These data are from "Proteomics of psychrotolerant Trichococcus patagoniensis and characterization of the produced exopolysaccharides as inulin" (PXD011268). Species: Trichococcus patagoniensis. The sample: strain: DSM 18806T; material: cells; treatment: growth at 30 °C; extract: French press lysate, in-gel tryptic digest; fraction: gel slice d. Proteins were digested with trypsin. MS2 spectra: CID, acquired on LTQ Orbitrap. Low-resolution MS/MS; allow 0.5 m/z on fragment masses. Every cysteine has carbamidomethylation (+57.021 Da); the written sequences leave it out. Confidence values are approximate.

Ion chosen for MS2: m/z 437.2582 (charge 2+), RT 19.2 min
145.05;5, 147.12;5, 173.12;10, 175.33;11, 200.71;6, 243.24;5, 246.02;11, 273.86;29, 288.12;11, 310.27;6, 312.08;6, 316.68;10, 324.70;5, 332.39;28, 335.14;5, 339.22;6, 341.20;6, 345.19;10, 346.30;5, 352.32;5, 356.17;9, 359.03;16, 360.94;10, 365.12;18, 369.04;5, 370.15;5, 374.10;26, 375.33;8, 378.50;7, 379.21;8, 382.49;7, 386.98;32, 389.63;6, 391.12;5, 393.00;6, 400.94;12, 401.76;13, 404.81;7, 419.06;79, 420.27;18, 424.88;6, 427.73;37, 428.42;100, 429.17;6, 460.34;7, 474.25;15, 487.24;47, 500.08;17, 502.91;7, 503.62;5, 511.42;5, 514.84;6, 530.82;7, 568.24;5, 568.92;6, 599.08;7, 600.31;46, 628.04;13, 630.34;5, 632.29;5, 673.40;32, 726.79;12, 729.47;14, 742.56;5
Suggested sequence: SGEIIQVK (high)
Molecular formula: C38H68N10O13
Calculated mass: 872.4967 Da
Intensity explained: 42%
Backbone bonds with an ion: 6 of 7
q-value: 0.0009
Source protein: P-type Ca(2+) transporter (C8U37_10563, A0A2T5IMW7)
Protein's organism: Trichococcus patagoniensis
Observed mass: 872.502 Da
Stretches of unproven order: S1-G2
Ions assigned: b2 = 145.05, y1 = 147.12, y2 or a3 = 246.02, b3 = 273.86, y3-H2O or y6-H2O²⁺ = 356.17, y6²⁺ = 365.12, b4-H2O = 369.04, y3 = 374.10, b4 = 386.98, parent-H2O²⁺ = 428.42, y4 = 487.24, b5 = 500.08, y5 = 600.31, b6 = 628.04, y6 = 729.47